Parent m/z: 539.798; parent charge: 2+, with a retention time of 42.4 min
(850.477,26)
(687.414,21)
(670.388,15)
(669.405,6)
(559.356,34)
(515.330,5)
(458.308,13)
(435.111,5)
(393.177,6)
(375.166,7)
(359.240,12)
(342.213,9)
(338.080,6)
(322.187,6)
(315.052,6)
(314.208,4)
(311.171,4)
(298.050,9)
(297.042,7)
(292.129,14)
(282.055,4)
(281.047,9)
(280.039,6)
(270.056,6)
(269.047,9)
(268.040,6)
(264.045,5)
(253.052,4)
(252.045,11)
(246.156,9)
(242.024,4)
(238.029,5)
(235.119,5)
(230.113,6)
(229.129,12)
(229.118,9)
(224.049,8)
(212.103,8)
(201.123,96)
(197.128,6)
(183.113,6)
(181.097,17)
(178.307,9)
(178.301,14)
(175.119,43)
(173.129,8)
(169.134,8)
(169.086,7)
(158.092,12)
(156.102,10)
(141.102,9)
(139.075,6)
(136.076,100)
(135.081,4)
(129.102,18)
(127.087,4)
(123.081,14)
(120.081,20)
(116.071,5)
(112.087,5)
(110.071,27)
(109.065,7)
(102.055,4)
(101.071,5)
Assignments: 101.071 imm Q; 112.087 imm R-NH3; 136.076 imm Y; 158.092 y1-NH3+; 175.119 y1+; 201.123 a2+; 212.103 internal QT-H2O; 229.118 b2+; 229.129 y2-NH3+; 230.113 internal QT; 246.156 y2+; 292.129 internal YQ; 314.208 internal TVL; 342.213 y3-NH3+; 359.240 y3+; 375.166 internal YQT-H2O; 393.177 internal YQT; 458.308 y4+; 559.356 y5+; 669.405 y6-H2O+; 670.388 y6-NH3+; 687.414 y6+; 850.477 y7+
Proposed peptides: {"DIYQTVLAR": 0.99}
Mods: none; Elemental formula: C48H79N13O15; Theoretical neutral mass: 1077.5819 Da; Intensity explained: 58%; Bonds covered: 7 of 8; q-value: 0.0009; Organism: Scylla paramamosain; Observed mass: 1077.581 Da; Order taken from the database: D1-I2

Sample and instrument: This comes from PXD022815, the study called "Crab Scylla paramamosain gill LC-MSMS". Species of origin: Scylla paramamosain. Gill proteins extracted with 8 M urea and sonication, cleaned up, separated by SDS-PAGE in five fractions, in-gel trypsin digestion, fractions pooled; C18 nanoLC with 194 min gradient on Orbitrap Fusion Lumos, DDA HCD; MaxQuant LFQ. The protein sample was treated with trypsin for digestion. MS2 spectra: HCD, acquired on Orbitrap Fusion Lumos.